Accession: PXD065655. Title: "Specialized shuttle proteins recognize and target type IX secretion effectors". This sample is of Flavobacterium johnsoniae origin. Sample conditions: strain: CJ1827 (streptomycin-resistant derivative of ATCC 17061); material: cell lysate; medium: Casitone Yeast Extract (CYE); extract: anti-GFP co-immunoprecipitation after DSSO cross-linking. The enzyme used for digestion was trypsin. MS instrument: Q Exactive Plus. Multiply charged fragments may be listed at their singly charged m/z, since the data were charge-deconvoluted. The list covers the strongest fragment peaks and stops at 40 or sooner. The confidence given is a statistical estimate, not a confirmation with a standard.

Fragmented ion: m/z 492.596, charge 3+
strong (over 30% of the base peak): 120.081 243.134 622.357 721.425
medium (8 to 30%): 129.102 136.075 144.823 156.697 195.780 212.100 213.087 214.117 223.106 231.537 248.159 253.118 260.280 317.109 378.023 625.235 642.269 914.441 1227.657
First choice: SDNPDLLVNIFTK [probable]
Modifications: none; Intensity explained: 40%; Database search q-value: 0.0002; Species: Flavobacterium johnsoniae; Neutral mass: 1474.766 Da; Residues whose order the peaks leave open: S1-N3, P4-L6, N9-F11, T12-K13
What each peak is: y2 at 248.159, y5 at 622.357, y6 at 721.425, b3 at 317.109, b6 at 642.269, y1-H2O at 129.102, b6-NH3 at 625.235, immonium F at 120.081